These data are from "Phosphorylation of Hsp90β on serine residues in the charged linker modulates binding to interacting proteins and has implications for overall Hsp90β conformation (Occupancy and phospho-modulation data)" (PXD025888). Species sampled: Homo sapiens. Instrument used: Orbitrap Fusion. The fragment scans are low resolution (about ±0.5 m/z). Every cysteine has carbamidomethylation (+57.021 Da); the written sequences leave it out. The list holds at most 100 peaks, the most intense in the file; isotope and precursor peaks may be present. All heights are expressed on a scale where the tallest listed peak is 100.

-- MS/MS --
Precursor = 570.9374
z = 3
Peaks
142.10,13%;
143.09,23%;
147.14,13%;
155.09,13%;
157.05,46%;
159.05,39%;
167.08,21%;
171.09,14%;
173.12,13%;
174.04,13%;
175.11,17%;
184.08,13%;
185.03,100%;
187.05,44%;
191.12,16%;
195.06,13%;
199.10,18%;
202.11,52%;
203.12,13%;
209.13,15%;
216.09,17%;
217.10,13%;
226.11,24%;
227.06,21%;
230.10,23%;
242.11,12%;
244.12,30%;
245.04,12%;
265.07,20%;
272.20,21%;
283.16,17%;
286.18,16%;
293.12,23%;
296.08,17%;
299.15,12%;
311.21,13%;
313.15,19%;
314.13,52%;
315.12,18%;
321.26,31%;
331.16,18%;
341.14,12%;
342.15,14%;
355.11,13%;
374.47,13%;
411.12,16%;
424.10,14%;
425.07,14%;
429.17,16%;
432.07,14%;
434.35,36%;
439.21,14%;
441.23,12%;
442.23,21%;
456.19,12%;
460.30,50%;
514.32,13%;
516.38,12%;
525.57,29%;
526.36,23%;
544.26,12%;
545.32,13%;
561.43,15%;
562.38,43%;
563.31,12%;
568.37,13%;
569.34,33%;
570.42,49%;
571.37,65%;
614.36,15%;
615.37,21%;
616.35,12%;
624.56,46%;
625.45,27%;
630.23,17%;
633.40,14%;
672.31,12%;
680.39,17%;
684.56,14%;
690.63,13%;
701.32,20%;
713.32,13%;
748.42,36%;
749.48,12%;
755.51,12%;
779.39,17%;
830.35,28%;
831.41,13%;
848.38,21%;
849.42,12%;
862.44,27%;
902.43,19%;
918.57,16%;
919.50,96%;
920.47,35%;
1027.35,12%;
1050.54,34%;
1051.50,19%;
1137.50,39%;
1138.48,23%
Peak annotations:
185.03 → y1 +R[Label:13C(6)15N(4)]
321.26 → y2 +K[Label:13C(6)15N(2)]
434.35 → y3 +I
562.38 → y4 +Q
748.42 → y5 +W
862.44 → y6 +N
919.50 → y7 +G
460.30 → y7 2+
1050.54 → y8 +M
1137.50 → y9 +S
633.40 → y10 2+ +Q
202.11 → b2 +SN
425.07 → b8 2+
167.08 → y1-H2O
545.32 → y4-NH3
184.08 → b2-H2O
314.13 → b3-NH3
174.04 → a2
159.05 → Imm-W
563.31 → y4 M+1
749.48 → y5 M+1
920.47 → y7 M+1
1051.50 → y8 M+1
1138.48 → y9 M+1
First choice: SNEDQSMGNWQIK[Label:13C(6)15N(2)]R[Label:13C(6)15N(4)] (very high)
Formula: C57[13C]12H109N17[15N]6O25S | Matched intensity: 37% | Bonds covered: 11 of 13 | From protein: Prelamin-A/C (LMNA, P02545) | Protein positions: 458-471